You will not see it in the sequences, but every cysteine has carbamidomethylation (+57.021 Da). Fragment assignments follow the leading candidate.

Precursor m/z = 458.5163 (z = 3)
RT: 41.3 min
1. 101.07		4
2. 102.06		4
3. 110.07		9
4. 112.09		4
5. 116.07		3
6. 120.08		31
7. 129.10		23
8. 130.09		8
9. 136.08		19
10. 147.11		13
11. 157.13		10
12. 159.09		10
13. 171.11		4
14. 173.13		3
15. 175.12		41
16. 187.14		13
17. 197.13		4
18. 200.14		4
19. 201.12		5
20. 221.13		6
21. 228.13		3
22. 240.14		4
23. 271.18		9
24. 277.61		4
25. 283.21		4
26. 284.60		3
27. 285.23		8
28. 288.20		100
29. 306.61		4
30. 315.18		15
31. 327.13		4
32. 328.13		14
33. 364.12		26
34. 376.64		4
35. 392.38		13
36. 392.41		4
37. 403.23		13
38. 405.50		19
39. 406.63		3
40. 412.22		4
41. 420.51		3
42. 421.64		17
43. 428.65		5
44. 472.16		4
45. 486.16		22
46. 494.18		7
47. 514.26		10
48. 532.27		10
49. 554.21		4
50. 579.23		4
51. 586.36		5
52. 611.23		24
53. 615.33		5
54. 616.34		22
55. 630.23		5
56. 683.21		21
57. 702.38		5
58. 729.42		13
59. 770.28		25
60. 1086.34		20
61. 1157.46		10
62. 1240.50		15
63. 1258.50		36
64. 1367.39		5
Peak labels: 288.20 is y2+, 175.12 is y1+, 1258.50 is y11+, 1086.34 is b10+, 1240.50 is y11-H2O+, 403.23 is y3+, 1157.46 is y10+, 514.26 is y4-H2O+, 532.27 is y4+, 271.18 is y2-NH3+, 494.18 is y8++, 112.09 is imm R-NH3, 102.06 is imm E, 579.23 is y10++, 228.13 is int GIG
Peptide call: DTGIGMNDEDIR and a calcium ion in place of two protons (+37.947 Da), position not fixed by the fragments, good
Protein match: Chaperone protein HtpG (htpG, A0AAE6M825); Position in protein: 77-88

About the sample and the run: The sample: organism: Treponema phagedenis; material: cell pellet. Proteins were cut into peptides with trypsin. Instrument: Q Exactive.